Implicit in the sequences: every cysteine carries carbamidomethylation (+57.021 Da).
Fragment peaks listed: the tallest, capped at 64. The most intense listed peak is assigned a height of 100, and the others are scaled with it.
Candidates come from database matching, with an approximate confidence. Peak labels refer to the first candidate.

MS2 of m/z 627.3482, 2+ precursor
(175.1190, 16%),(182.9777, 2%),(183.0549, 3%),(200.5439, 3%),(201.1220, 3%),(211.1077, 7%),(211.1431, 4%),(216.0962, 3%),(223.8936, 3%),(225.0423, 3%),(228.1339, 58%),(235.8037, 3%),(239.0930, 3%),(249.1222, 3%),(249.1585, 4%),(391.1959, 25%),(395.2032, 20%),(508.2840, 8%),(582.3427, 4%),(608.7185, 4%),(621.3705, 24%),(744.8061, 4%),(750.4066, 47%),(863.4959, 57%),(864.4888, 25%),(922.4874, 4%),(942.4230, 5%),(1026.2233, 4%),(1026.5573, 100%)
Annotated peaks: y1 = 175.1190, y3 = 395.2032, y4 = 508.2840, y5 = 621.3705, y6 = 750.4066, y7 = 863.4959, y8 = 1026.5573, b2 = 228.1339, b3 = 391.1959, b2-NH3 = 211.1077
Match: [Acetyl]-GKYLELLGYR
Posterior probability: 0.99
Modified residues: acetylation on the N-terminus
Chemical formula: C59H92N14O16
Precursor mass error: +0.2 ppm
Intensity explained: 81%
Backbone bonds with an ion: 7 of 9
Precursor neutral mass: 1252.682 Da
Stretches of unproven order: G1-K2, G8-Y9

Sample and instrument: The specimen is from Homo sapiens. Protein amino groups acetylated, ubiquitin removed by USP2 catalytic core, freed lysine amines chemically tagged; ubiquitinated peptides isolated by COFRADIC fractionation; LC-MS/MS on Q Exactive. The sample: run type: fraction series; strain: Jurkat; material: cell lysate; extract: ubiquitinated peptides (COFRADIC enrichment); method: Q Exactive. Digest: trypsin. Fragmentation method: HCD.